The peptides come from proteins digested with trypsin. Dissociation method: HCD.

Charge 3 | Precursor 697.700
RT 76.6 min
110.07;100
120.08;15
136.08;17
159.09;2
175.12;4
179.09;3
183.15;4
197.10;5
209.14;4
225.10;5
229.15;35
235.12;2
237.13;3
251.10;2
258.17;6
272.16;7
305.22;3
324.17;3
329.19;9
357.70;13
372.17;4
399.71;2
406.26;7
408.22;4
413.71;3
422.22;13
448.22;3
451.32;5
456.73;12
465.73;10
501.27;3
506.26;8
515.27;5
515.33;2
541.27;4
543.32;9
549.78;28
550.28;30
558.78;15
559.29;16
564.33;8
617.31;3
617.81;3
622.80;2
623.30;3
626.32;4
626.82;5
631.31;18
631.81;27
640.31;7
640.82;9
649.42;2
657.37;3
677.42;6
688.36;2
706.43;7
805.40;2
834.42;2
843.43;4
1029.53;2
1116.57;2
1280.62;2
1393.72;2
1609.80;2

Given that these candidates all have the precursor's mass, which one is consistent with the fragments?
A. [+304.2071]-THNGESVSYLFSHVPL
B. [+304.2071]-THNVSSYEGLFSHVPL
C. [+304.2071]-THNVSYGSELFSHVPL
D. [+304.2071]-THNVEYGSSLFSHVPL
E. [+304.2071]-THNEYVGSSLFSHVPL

Pick A, [+304.2071]-THNGESVSYLFSHVPL. The matched b and y ions number 15 for A, 8 for B, 8 for C, 8 for D and 8 for E.

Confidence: 0.99
Matched peaks: immonium H = 110.07, immonium F = 120.08, immonium Y = 136.08, internal SH-CO = 197.10, internal HV-CO = 209.14, internal SH = 225.10, y2 = 229.15, internal HV = 237.13, internal SY = 251.10, b2^2 = 272.16, cleaved tag = 305.22, internal SHV = 324.17, b3^2 = 329.19, b4^2 = 357.70, internal FSH = 372.17, b1 = 406.26, b5-NH3^2 = 413.71, b5^2 = 422.22, b6-H2O^2 = 456.73, b6^2 = 465.73, b7-H2O^2 = 506.26, b7^2 = 515.27, a2 = 515.33, b2 = 543.32, b8-H2O^2 = 549.78, b8-H2O^2 M+1 = 550.28, b8^2 = 558.78, b8^2 M+1 = 559.29, b9-H2O^2 = 631.31, b9-H2O^2 M+1 = 631.81, b9^2 = 640.31, b9^2 M+1 = 640.82, b3 = 657.37, b12-NH3^2 = 805.40, y15-H2O^2 = 834.42, b5 = 843.43, b7 = 1029.53, b8 = 1116.57, b12-NH3 = 1609.80